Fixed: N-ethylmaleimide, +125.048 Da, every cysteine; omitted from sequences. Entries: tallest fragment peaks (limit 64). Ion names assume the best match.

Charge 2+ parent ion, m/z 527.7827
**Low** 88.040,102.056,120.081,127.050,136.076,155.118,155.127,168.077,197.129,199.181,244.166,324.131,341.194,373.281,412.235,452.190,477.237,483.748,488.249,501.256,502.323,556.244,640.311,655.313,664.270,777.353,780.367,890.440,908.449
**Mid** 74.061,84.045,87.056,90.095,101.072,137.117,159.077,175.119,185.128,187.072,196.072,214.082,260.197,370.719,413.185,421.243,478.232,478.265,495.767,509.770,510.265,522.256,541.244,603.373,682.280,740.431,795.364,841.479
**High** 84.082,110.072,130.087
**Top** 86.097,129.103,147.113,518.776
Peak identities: T immonium 74.061 | E-H2O immonium 84.045 | K-NH3 immonium 84.082 | L/I immonium 86.097 | N immonium 87.056 | E immonium 102.056 | H immonium 110.072 | y1-H2O 129.103 | y1-NH3 130.087 | y1 147.113 | b2-H2O 196.072 | b2 214.082 | y2 260.197 | y6²⁺ 370.719 | y3 373.281 | y7-H2O²⁺ 412.235 | y7²⁺ 421.243 | b4 452.190 | y8²⁺ 478.265 | y4 502.323 | precursor-H2O²⁺ 518.776 | y5 603.373 | b6-H2O 664.270 | b6 682.280 | y6 740.431 | b7-H2O 777.353 | b7 795.364 | y7 841.479 | b8-H2O 890.440 | b8 908.449
Candidate: [+42.0106]-GNTHTEILK [80%]
Measured neutral mass: 1053.551 Da

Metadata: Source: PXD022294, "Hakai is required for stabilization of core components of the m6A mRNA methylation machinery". Taxonomy: Drosophila melanogaster. The digest was prepared with trypsin. Spectra were acquired by HCD fragmentation; the instrument was Q Exactive Plus.